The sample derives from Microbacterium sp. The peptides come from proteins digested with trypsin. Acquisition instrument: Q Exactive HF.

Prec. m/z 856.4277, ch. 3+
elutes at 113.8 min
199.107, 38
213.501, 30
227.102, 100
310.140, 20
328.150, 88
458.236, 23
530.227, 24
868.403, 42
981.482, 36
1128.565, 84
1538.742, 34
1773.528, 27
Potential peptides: {"VTPETMALADPEAIFIHC(cam)LPADR": "toss-up, 60%"}
Measured neutral mass: 2566.261 Da
Peak identities: 458.24 y4, 868.40 y7, 981.48 y8, 1128.57 y9, 310.14 int. TPE-H2O, 328.15 int. TPE, 530.23 int. PETMA